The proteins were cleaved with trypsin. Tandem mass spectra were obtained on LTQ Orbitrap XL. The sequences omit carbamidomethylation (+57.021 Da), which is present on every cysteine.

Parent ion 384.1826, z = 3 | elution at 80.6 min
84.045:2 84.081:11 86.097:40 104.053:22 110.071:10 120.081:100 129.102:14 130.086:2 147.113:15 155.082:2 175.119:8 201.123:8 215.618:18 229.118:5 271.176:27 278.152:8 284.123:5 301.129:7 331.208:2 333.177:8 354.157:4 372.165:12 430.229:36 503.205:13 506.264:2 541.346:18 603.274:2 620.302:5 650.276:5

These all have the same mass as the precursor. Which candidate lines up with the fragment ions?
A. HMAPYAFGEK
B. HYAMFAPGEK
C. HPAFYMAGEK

B: HYAMFAPGEK. Match counts for b and y ions: 2 for A, 8 for B and 2 for C.

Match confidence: 99%
Fragment matches: 147.113 is y1, 333.177 is y3, 430.229 is y4, 215.618 is y4++, 301.129 is b2, 372.165 is b3, 503.205 is b4, 650.276 is b5, 129.102 is y1-H2O, 130.086 is y1-NH3, 354.157 is b3-H2O, 155.082 is internal PG, 284.123 is internal PGE, 84.045 is imm(E-H2O), 84.081 is imm(K-NH3), 104.053 is imm(M), 110.071 is imm(H), 120.081 is imm(F)